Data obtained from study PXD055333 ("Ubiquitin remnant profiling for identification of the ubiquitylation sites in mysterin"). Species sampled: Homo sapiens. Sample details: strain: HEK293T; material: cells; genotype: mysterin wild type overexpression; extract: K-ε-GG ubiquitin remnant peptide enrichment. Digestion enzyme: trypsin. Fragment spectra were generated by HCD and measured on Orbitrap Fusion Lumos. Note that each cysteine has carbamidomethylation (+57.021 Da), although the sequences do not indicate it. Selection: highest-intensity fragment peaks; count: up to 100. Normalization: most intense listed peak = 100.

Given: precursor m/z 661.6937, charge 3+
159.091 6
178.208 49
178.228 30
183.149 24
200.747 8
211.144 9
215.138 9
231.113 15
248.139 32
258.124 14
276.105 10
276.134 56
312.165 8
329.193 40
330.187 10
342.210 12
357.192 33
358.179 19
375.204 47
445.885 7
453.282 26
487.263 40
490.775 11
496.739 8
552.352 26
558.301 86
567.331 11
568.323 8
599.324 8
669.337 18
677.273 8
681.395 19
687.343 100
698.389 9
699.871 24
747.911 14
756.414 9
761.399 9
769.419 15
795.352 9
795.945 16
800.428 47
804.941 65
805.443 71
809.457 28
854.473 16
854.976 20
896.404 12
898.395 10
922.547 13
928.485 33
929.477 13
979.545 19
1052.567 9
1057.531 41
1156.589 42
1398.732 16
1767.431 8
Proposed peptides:
1. QFVPIK(+114.04)VEQIEAGTPGR, probability 0.99
Modified residues: a diglycine remnant of ubiquitin on K6; Elemental formula: C88H143N25O27; Theoretical neutral mass: 1982.0585 Da; Precursor mass error: +0.4 ppm; Explained intensity: 74%; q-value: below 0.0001; Protein match: Thioredoxin reductase 1, cytoplasmic (TXNRD1, Q16881); Taxon: Homo sapiens; Measured neutral mass: 1982.059 Da; Order not shown by the fragments: Q1-F2, G13-T14, P15-R17
Assigned peaks: 183.149 is internal PI-CO; 211.144 is internal PI; 248.139 is a2+; 258.124 is b2-H2O+; 276.134 is b2+; 312.165 is y3-NH3+; 329.193 is y3+; 357.192 is b3-H2O+; 358.179 is b3-NH3+; 375.204 is b3+; 453.282 is internal PIK(+114.04); 487.263 is y5+; 552.352 is internal VPIK(+114.04); 558.301 is y6+; 567.331 is b5-H2O+; 669.337 is y7-H2O+; 681.395 is internal PIK(+114.04)VE; 687.343 is y7+; 699.871 is y12++; 756.414 is y13++; 800.428 is y8+; 804.941 is y14++; 805.443 is y14++ isotope; 809.457 is internal PIK(+114.04)VEQ; 854.473 is y15++; 854.976 is y15++ isotope; 928.485 is y9+; 1057.531 is y10+; 1156.589 is y11+; 1398.732 is y12+